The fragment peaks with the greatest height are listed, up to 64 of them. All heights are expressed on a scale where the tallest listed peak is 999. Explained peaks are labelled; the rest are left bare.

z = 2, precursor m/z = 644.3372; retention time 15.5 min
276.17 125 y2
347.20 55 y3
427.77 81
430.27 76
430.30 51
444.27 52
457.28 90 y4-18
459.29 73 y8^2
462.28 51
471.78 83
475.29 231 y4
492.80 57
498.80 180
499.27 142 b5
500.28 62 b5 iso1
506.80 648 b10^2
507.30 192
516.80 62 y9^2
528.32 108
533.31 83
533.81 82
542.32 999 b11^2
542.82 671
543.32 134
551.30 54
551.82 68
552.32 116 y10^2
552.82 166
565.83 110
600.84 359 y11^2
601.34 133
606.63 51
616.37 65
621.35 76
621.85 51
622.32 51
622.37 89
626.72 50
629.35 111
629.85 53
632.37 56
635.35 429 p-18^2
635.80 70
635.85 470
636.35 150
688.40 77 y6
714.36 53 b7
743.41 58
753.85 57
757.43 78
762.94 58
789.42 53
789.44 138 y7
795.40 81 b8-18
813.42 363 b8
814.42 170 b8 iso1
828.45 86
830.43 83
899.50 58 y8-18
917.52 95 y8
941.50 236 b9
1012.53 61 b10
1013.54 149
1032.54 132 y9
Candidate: SPADKTNVKAAW
Est. probability: 99%
Calculated mass: 1286.6619 Da
Explained intensity: 52%
Bonds covered: 11 of 11
Organism: Homo sapiens
Observed mass: 1286.660 Da
Order not shown by the fragments: none

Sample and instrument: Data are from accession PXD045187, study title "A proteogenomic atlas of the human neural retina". Organism of origin: Homo sapiens. Sample conditions: material: neural retina; clinical group: healthy (no visual impairment). Proteolysis was carried out with chymotrypsin. The instrument used was timsTOF Pro 2. Low-resolution MS/MS; allow 0.5 m/z on fragment masses.